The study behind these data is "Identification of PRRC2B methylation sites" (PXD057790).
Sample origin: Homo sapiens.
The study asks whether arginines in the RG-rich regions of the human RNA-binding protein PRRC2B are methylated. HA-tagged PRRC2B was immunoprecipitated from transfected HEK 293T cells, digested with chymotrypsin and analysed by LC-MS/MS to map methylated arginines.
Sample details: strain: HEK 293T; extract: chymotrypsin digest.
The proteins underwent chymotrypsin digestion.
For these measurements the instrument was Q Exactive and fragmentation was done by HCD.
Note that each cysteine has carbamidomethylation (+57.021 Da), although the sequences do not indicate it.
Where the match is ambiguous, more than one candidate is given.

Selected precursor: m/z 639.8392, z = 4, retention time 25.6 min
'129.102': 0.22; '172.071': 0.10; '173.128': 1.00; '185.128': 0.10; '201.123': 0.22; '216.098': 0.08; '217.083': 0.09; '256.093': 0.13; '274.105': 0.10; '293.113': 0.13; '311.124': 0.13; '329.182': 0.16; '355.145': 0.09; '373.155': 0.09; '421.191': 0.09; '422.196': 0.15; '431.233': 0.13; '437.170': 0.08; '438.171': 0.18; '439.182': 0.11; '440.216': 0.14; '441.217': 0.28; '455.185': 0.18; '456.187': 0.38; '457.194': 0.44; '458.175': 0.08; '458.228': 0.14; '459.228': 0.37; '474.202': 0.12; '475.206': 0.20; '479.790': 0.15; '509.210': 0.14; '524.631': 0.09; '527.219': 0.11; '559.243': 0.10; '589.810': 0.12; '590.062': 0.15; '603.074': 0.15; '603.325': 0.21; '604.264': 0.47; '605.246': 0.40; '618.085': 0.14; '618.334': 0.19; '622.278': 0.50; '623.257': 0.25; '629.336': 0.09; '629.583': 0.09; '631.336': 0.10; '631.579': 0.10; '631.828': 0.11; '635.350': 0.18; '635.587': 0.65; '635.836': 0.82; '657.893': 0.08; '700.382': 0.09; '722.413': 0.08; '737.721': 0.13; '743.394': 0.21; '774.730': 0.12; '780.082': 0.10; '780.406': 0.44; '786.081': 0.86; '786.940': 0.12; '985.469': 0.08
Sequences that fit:
#1 SLQERNQEQEKVERRRQVPF | fairly confident, 90%
Modified residues: none
Calculated mass: 2555.3317 Da
Precursor mass error: -1.6 ppm
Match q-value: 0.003
Observed mass: 2555.328 Da
Fragment annotation:
'129.102': 0.22 = ?; '172.071': 0.10 = ?; '173.128': 1.00 = a2; '185.128': 0.10 = ?; '201.123': 0.22 = b2; '216.098': 0.08 = ?; '217.083': 0.09 = ?; '256.093': 0.13 = ?; '274.105': 0.10 = ?; '293.113': 0.13 = ?; '311.124': 0.13 = ?; '329.182': 0.16 = b3; '355.145': 0.09 = ?; '373.155': 0.09 = ?; '421.191': 0.09 = ?; '422.196': 0.15 = ?; '431.233': 0.13 = ?; '437.170': 0.08 = ?; '438.171': 0.18 = ?; '439.182': 0.11 = ?; '440.216': 0.14 = b4-H2O; '441.217': 0.28 = ?; '455.185': 0.18 = ?; '456.187': 0.38 = ?; '457.194': 0.44 = ?; '458.175': 0.08 = ?; '458.228': 0.14 = b4; '459.228': 0.37 = ?; '474.202': 0.12 = ?; '475.206': 0.20 = ?; '479.790': 0.15 = y7 2+; '509.210': 0.14 = ?; '524.631': 0.09 = y12 3+; '527.219': 0.11 = ?; '559.243': 0.10 = ?; '589.810': 0.12 = y18 4+; '590.062': 0.15 = y18 4+ isotope; '603.074': 0.15 = ?; '603.325': 0.21 = ?; '604.264': 0.47 = ?; '605.246': 0.40 = ?; '618.085': 0.14 = y19 4+; '618.334': 0.19 = y19 4+ isotope; '622.278': 0.50 = ?; '623.257': 0.25 = ?; '629.336': 0.09 = y5-NH3; '629.583': 0.09 = ?; '631.336': 0.10 = ?; '631.579': 0.10 = ?; '631.828': 0.11 = ?; '635.350': 0.18 = ?; '635.587': 0.65 = p-NH3 4+; '635.836': 0.82 = p-NH3 4+ isotope; '657.893': 0.08 = y10 2+; '700.382': 0.09 = y16 3+; '722.413': 0.08 = y11 2+; '737.721': 0.13 = ?; '743.394': 0.21 = y17 3+; '774.730': 0.12 = ?; '780.082': 0.10 = ?; '780.406': 0.44 = ?; '786.081': 0.86 = y18 3+; '786.940': 0.12 = ?; '985.469': 0.08 = b8